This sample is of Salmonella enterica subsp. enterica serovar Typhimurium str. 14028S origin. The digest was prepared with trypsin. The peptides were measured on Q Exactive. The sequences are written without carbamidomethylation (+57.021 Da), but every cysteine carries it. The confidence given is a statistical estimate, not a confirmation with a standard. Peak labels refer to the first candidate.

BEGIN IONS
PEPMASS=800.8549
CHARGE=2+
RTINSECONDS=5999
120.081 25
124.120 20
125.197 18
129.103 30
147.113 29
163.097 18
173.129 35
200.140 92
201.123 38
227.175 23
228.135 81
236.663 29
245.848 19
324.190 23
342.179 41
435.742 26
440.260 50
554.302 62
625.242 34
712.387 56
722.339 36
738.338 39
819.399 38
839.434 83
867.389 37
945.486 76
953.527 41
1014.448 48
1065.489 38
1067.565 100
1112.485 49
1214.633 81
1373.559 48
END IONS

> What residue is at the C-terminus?
Lysine (K).

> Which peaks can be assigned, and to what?
147.11 y1 +K
625.24 y5
738.34 y6 +L
867.39 y7 +E
1014.45 y8 +F
1373.56 y11 +NMN
228.14 b2 +NL
342.18 b3 +N
129.10 y1-H2O
200.14 a2
120.08 imm. F

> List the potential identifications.
1) NLNMNFELSDEM(+15.99)K [firm]

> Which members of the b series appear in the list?
b2 and b3.

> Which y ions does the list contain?
y1, y5, y6, y7, y8 and y11.